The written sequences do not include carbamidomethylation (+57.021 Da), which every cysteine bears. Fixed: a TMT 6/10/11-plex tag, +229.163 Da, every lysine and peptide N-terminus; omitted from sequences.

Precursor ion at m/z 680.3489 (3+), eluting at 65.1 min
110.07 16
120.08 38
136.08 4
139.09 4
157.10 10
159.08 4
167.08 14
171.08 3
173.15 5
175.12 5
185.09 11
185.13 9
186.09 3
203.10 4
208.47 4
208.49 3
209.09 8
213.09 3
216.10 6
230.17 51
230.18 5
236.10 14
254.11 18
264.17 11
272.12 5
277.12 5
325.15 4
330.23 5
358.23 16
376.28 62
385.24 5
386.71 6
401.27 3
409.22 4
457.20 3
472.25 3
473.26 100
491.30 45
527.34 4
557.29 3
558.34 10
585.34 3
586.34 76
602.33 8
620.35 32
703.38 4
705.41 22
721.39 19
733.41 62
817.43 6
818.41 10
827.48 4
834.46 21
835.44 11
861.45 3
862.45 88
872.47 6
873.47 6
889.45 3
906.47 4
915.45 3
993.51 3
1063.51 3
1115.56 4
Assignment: QDLFEPSSANTEDK
Probability: 99%
Formula: C82[13C]8H141N19[15N]2O32
Precursor error: -0.6 ppm
Cleavages seen: 12 of 13
Protein: Serine/threonine-protein phosphatase 6 regulatory subunit 3 (PPP6R3, Q5H9R7)
Protein positions: 659-672
Organism: Homo sapiens
Measured neutral mass: 2038.025 Da
Stretches of unproven order: P6-S7
Peaks accounted for:
376.28	y1 +K
491.30	y2 +D
620.35	y3 +E
721.39	y4 +T
835.44	y5 +N
906.47	y6 +A
993.51	y7 +S
358.23	b1 +Q
473.26	b2 +D
586.34	b3 +L
733.41	b4 +F
862.45	b5 +E
602.33	y3-H2O
703.38	y4-H2O
817.43	y5-H2O
818.41	y5-NH3
409.22	y5-H2O++
889.45	y6-NH3
1063.51	y8-NH3
1115.56	b8-H2O
330.23	a1
558.34	a3
705.41	a4
834.46	a5
157.10	internal PS-CO
159.08	internal SA
167.08	internal PS-H2O
185.09	internal PS
186.09	internal AN
216.10	internal NT
254.11	internal PSS-H2O
272.12	internal PSS
277.12	internal FE
457.20	internal PSSAN
120.08	Imm-F
230.17	intact tag

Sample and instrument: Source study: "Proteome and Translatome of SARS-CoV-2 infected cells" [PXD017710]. Taxonomy: Homo sapiens. Recorded for this sample: run type: fraction series; material: cells; fraction: 2. The protein sample was treated with trypsin for digestion. Spectra were acquired by HCD fragmentation; the instrument was Q Exactive HF.